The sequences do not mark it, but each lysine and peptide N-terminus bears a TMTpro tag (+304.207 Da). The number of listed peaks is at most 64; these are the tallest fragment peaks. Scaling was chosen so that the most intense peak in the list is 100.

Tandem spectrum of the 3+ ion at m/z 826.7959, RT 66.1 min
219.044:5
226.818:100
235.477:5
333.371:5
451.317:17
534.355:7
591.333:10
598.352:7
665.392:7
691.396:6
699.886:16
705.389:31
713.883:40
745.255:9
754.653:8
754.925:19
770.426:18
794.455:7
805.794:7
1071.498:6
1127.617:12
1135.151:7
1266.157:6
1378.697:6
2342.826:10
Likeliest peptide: KADEEVEVLQMM(ox)K
Probability correct: 95%
Other possibilities: none close
PTMs: oxidation on M12
Elemental formula: C89[13C]21H187N19[15N]6O33S2
Error: -1.3 ppm
Bond coverage: 6 of 12
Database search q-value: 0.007
Precursor neutral mass: 2477.366 Da
Order not fixed by the main ion series: K1-E4, V6-E7, L9-M11
Peak annotations: y1 = 451.317, y2-64 = 534.355, b5(2+) = 591.333, y2 = 598.352, y3-64 = 665.392, b7(2+) = 705.389, y9(2+) = 713.883, b8(2+) = 754.925

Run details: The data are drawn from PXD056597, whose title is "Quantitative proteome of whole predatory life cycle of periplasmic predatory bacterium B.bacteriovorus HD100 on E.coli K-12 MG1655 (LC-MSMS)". Material from Bdellovibrio bacteriovorus HD100 was analysed. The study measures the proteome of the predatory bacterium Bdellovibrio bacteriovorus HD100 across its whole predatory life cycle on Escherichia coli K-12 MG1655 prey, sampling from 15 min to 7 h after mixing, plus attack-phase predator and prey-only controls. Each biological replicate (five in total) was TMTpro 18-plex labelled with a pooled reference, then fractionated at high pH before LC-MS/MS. Recorded for this sample: strain: HD100 and K-12 MG1655; material: cell pellet; genotype: wild type; medium: Ca/HEPES buffer. Peptides were generated by digestion with trypsin. The mass spectrometer used for acquisition was Orbitrap Fusion Lumos.